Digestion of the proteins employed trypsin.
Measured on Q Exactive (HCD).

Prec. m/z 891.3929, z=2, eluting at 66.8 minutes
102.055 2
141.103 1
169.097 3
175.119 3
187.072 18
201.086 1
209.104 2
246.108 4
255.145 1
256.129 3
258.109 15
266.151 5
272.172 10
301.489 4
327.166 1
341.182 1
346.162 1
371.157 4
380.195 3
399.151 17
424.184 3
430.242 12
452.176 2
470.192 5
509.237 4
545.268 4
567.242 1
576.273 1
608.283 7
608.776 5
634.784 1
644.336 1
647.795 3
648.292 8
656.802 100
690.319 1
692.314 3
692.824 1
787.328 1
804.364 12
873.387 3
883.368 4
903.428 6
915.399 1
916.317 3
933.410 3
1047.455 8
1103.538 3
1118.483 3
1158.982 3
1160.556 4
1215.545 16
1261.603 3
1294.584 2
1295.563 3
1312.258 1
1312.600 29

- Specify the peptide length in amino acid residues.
  Residues: 17.

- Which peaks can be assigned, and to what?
  * 175.119 = y1 +R
* 272.172 = y2 +P
* 430.242 = y4 +GT
* 545.268 = y5 +D
* 644.336 = y6 +V
* 804.364 = y7 +C[+57.0215]
* 933.410 = y8 +E
* 1047.455 = y9 +N
* 1118.483 = y10 +A
* 1215.545 = y11 +P
* 1312.600 = y12 +P
* 656.802 = y12 2+
* 399.151 = b4
* 470.192 = b5 +A
* 567.242 = b6 +P
* 255.145 = y2-NH3
* 915.399 = y8-H2O
* 1294.584 = y12-H2O
* 1295.563 = y12-NH3
* 647.795 = y12-H2O 2+
* 648.292 = y12-NH3 2+
* 452.176 = b5-H2O
* 371.157 = a4
* 141.103 = int AP-CO
* 169.097 = int AP
* 187.072 = int GE
* 201.086 = int EA
* 256.129 = int GTP
* 258.109 = int GEA
* 266.151 = int APP
* 380.195 = int PPAN
* 509.237 = int PPANE
* 102.055 = imm. E

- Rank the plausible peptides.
  1. [-17.0265]-QTGEAPPANEC[+57.0215]VDGTPR (confidence 99%)

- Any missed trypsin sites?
  Zero missed sites.

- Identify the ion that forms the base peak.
  At m/z 656.802: y12 2+, corresponding to the last 12 residues (PPANECVDGTPR), charge 2+.